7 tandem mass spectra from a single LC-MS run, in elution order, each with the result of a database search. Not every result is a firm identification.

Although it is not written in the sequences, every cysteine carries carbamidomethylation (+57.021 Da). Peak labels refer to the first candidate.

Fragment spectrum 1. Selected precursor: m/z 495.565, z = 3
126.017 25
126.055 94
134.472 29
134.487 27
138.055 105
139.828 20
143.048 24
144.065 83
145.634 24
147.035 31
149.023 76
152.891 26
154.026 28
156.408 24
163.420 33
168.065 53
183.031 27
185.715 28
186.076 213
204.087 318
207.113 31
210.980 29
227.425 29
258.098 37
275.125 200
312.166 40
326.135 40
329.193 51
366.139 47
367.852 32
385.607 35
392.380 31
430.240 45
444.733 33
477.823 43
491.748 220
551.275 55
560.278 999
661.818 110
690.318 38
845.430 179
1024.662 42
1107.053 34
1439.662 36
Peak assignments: 329.193 y3 | 430.240 y4 | 845.430 y8 | 491.748 y9++ | 275.125 b2 | 690.318 b6 | 312.166 y3-NH3 | 207.113 y4-NH3++ | 138.055 ox HexNAc fragment | 144.065 ox HexNAc fragment | 168.065 ox HexNAc-2H2O | 186.076 ox HexNAc-H2O | 204.087 ox HexNAc | 366.139 ox HexHexNAc | 560.278 Y0++ | 661.818 Y1++
Sequence: HHCAAIT[Glycan:O-HexNAc1Hex1]PGR
Match confidence: 90%
Competing matches: none close

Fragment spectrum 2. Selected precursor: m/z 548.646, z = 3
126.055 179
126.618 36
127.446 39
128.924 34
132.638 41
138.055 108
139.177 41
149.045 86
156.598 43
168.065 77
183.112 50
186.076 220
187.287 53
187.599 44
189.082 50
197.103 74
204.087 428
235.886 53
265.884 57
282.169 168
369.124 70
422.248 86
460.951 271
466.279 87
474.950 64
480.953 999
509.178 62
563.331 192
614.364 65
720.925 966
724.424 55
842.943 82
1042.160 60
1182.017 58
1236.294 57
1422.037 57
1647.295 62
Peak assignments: none made
Sequence: not identified

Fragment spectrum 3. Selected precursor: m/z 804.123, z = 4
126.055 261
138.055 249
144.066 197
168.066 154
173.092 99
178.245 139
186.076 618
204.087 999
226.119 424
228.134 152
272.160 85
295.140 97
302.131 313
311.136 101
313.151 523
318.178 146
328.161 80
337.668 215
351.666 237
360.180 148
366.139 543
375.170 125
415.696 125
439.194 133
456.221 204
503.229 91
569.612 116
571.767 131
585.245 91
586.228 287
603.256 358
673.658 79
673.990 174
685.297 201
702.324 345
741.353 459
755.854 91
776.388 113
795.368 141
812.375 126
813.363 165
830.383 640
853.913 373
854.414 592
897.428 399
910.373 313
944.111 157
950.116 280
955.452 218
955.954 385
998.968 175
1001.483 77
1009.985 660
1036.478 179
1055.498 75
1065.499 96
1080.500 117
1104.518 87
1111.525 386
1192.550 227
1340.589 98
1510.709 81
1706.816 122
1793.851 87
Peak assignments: 318.178 y3 | 910.373 y8 | 1340.589 y12 | 1510.709 y14 | 755.854 y14++ | 1706.816 y16 | 853.913 y16++ | 569.612 y16+++ | 1793.851 y17 | 897.428 y17++ | 1009.985 y19++ | 673.658 y19+++ | 328.161 b3 | 456.221 b4 | 603.256 b5 | 702.324 b6 | 830.383 b7 | 1055.498 b9 | 1065.499 y20-NH3++ | 311.136 b3-NH3 | 439.194 b4-NH3 | 585.245 b5-H2O | 586.228 b5-NH3 | 685.297 b6-NH3 | 812.375 b7-H2O | 813.363 b7-NH3 | 138.055 ox HexNAc fragment | 144.066 ox HexNAc fragment | 168.066 ox HexNAc-2H2O | 186.076 ox HexNAc-H2O | 204.087 ox HexNAc | 366.139 ox HexHexNAc | 950.116 Y0+++ | 226.119 QP internal | 228.134 VQ internal | 295.140 PQS-H2O internal | 313.151 PQS internal | 375.170 QM[Oxidation]V internal | 503.229 QQM[Oxidation]V internal | 673.990 y19+++ isotope | 854.414 y16++ isotope
Sequence: QAQQM[Oxidation]VQPQSPVAVSQSKPGCYDNGK plus O-linked sugar of composition HexNAc1Hex1 (+365.132 Da), site not determined
Match confidence: 90%
Competing matches: none close

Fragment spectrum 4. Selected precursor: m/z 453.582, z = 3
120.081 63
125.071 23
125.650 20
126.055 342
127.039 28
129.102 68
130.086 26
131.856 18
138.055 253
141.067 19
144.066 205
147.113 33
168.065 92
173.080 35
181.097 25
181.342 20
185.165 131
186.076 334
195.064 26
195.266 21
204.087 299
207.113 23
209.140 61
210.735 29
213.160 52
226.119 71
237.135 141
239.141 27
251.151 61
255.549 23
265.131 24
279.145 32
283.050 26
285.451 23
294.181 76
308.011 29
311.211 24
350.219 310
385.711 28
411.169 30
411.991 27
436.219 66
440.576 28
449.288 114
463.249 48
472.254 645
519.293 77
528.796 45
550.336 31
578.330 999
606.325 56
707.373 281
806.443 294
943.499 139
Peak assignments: 147.113 y1 | 294.181 y2 | 519.293 y4 | 606.325 y5 | 707.373 y6 | 806.443 y7 | 943.499 y8 | 472.254 y8++ | 528.796 y9++ | 213.160 b2 | 350.219 b3 | 449.288 b4 | 550.336 b5 | 129.102 y1-H2O | 130.086 y1-NH3 | 463.249 y8-H2O++ | 185.165 a2 | 138.055 ox HexNAc fragment | 144.066 ox HexNAc fragment | 168.065 ox HexNAc-2H2O | 186.076 ox HexNAc-H2O | 204.087 ox HexNAc | 578.330 Y0++ | 209.140 HV-CO internal | 226.119 PQ internal | 237.135 HV internal | 251.151 IH internal | 120.081 imm. F
Sequence: VIHVTSPQFK and O-linked sugar of composition HexNAc1 (+203.079 Da), position not fixed by the fragments
Match confidence: 90%
Competing matches: none close

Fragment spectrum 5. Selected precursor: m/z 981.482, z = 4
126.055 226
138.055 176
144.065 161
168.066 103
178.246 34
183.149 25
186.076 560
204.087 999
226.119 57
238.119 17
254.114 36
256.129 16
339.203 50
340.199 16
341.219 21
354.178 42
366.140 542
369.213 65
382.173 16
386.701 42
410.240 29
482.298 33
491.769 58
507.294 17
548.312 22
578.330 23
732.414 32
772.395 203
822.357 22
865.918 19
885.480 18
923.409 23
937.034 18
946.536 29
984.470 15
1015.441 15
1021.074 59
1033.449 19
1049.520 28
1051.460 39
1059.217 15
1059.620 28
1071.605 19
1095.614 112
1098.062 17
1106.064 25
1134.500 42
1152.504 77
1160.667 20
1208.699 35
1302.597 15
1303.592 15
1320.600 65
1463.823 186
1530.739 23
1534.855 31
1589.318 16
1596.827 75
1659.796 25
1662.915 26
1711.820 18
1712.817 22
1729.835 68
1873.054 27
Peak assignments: 772.395 y7 | 386.701 y7++ | 885.480 y8 | 491.769 y9++ | 1095.614 y10 | 548.312 y10++ | 1208.699 y11 | 1463.823 y14 | 732.414 y14++ | 1534.855 y15 | 1662.915 y16 | 1873.054 y18 | 937.034 y18++ | 1021.074 y20++ | 1071.605 y21++ | 822.357 b7 | 923.409 b8 | 1051.460 b9 | 1152.504 b10 | 1320.600 b12 | 1530.739 b14 | 1729.835 b16 | 1033.449 b9-H2O | 1134.500 b10-H2O | 1302.597 b12-H2O | 1711.820 b16-H2O | 1712.817 b16-NH3 | 138.055 ox HexNAc fragment | 144.065 ox HexNAc fragment | 168.066 ox HexNAc-2H2O | 186.076 ox HexNAc-H2O | 204.087 ox HexNAc | 366.140 ox HexHexNAc | 1596.827 Y0++ | 238.119 APS-H2O internal | 256.129 APS internal | 339.203 PIQ internal | 369.213 PSAI internal | 410.240 APIQ internal | 482.298 PSAIL internal | 507.294 PAPIQ internal | 578.330 PAPIQA internal | 1303.592 b12-H2O isotope
Sequence: IEETTM[Oxidation]TTQTPAPIQAPSAILPLPGQSVER with O-linked sugar of composition HexNAc2Hex2 (+730.264 Da) (unlocalised)
Match confidence: 90%
Competing matches: none close

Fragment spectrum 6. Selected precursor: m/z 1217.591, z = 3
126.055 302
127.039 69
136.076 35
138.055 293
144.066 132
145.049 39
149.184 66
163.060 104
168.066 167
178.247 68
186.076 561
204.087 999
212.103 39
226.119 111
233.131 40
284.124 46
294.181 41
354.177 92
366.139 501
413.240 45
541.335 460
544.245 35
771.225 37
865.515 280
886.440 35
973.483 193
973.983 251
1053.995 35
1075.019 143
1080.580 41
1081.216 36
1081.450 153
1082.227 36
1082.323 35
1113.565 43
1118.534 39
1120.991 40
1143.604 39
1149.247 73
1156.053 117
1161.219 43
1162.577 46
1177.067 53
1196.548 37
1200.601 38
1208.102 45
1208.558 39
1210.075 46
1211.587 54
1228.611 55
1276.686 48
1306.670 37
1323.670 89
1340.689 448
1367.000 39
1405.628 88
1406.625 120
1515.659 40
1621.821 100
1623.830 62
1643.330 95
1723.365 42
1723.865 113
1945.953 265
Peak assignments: none made
Sequence: unidentified

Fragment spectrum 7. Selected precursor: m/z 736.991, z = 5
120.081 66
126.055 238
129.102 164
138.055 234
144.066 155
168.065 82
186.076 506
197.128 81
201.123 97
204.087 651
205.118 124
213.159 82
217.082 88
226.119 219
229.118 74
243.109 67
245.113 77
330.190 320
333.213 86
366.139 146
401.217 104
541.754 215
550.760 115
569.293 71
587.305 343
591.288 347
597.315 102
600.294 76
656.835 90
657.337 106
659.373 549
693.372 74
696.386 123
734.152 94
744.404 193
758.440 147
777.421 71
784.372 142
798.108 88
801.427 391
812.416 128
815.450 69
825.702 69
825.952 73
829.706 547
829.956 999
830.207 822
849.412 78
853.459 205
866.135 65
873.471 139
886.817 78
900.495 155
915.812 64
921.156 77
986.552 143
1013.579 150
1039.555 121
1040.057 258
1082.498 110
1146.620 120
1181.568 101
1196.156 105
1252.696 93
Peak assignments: none made
Sequence: not identified

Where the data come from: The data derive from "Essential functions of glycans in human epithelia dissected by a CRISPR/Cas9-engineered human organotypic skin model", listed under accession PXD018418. Species sampled: Homo sapiens. Human N/TERT-1 keratinocytes, used to build CRISPR/Cas9-engineered organotypic skin tissues, were profiled for O-GalNAc glycoproteome. Digests were desialylated, enriched by Jacalin lectin weak affinity chromatography and fractionated at high pH before ETD/HCD analysis. Recorded for this sample: run type: fraction series; strain: N/TERT-1 keratinocytes; material: cells; medium: Keratinocyte Serum-free Medium; extract: Jacalin LWAC O-GalNAc glycopeptide enrichment after neuraminidase; fraction: high pH fraction 4. The proteins underwent trypsin digestion. Data were collected on Orbitrap Fusion Lumos.